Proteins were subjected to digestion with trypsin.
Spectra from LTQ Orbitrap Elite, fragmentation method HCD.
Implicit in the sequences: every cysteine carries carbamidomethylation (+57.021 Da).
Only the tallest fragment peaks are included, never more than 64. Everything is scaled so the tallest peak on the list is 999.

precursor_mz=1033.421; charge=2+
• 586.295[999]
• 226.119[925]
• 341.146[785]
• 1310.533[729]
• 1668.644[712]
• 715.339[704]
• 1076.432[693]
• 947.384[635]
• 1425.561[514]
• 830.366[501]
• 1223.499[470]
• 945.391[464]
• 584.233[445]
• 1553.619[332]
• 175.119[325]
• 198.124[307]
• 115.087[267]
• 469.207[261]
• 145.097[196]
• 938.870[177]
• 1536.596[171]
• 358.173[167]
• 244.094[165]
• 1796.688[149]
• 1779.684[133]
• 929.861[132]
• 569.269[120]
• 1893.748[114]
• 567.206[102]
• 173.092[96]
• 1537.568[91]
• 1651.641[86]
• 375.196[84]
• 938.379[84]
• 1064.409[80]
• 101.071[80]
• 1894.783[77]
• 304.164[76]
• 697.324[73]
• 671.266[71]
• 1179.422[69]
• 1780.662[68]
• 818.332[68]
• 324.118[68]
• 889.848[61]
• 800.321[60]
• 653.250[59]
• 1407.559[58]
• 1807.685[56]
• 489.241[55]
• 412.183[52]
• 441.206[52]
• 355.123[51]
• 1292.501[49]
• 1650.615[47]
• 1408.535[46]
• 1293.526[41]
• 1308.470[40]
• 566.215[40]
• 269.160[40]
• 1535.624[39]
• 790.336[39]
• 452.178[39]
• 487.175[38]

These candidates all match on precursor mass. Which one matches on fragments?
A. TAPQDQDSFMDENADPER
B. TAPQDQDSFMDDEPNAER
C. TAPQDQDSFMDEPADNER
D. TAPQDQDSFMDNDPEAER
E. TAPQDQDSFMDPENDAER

B fits best. Ion matches (b and y): 14 for A, 18 for B, 14 for C, 15 for D and 15 for E.

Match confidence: very strong
Peaks accounted for: 586.295 y5 | 226.119 int PQ | 341.146 int PQD | 1310.533 y11 | 1668.644 y14 | 715.339 y6 | 1076.432 y9 | 947.384 y16(2+) | 1425.561 y12 | 830.366 y7 | 1223.499 y10 | 945.391 y8 | 584.233 int PQDQD | 1553.619 y13 | 175.119 y1 | 198.124 int PQ-CO | 469.207 int PQDQ | 145.097 a2 | 938.870 y16-NH3(2+) | 1536.596 y13-NH3 | 358.173 y3-NH3 | 244.094 int QD | 1796.688 y15 | 1779.684 y15-NH3 | 569.269 y5-NH3 | 1893.748 y16 | 173.092 b2 | 375.196 y3 | 938.379 y16-H2O(2+) | 101.071 Imm-Q | 304.164 y2 | 697.324 y6-H2O | 671.266 int PQDQDS | 889.848 y15-H2O(2+) | 1407.559 y12-H2O | 489.241 y4 | 412.183 int APQD | 1408.535 y12-NH3 | 487.175 int QDQD